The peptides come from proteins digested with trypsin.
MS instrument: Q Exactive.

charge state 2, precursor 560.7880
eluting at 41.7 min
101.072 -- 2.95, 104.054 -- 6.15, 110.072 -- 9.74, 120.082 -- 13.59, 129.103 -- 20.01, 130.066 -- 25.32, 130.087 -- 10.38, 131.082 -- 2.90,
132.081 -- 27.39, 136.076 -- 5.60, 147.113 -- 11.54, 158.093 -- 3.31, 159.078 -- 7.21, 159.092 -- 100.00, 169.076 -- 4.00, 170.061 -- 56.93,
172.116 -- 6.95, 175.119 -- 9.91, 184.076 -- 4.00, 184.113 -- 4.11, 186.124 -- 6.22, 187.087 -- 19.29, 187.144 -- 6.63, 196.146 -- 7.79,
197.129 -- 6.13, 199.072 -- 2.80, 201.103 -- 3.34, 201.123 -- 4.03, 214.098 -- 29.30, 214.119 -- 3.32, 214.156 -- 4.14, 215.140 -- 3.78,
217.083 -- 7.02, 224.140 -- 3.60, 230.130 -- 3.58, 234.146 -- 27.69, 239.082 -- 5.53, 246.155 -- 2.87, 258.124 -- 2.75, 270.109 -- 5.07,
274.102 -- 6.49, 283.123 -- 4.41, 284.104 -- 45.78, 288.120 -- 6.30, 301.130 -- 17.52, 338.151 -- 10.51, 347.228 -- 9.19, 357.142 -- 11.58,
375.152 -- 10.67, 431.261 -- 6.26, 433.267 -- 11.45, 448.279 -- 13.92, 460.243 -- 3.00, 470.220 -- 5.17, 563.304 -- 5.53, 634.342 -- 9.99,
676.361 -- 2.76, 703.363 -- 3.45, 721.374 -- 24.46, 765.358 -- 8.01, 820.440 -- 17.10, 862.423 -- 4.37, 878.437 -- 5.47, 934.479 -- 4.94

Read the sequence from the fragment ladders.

The precursor at m/z 560.7880 with charge 2+ has a neutral mass of 1119.561 Da.

Here is the y series, read from the C-terminus and starting from water plus a proton (19.018):
y1 147.113: +128.095 = K
y2 234.146: +87.033 = S
y3 347.228: +113.082 = L/I
y4 448.279: +101.051 = T
y5 563.304: +115.025 = D
y6 634.342: +71.038 = A
y7 721.374: +87.032 = S
y8 820.440: +99.066 = V
y9 934.479: +114.039 = N
Remainder from the last y ion to MH+: 186.09 = W

Match = WNVSADTLSK, mass (calc.) = 1119.556 Da. The mass differences alone cannot distinguish L from I.

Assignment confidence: confident, 99%
Identified fragments: y1-H2O at 129.103, y1-NH3 at 130.087, internal SA-CO at 131.082, y1 at 147.113, internal SA at 159.078, imm W at 159.092, internal NV-CO at 186.124, internal TL-CO at 187.144, internal TL-H2O at 197.129, internal DT-H2O at 199.072, internal LS at 201.123, internal NV at 214.119, internal TL at 215.140, internal DT at 217.083, y2 at 234.146, internal ADT-H2O at 270.109, internal SAD at 274.102, b2-H2O at 283.123, b2-NH3 at 284.104, internal ADT at 288.120, b2 at 301.130, y3 at 347.228, internal SADT at 375.152, y4 at 448.279, y5 at 563.304, y6 at 634.342, y7-H2O at 703.363, y7 at 721.374, y8 at 820.440, y9 at 934.479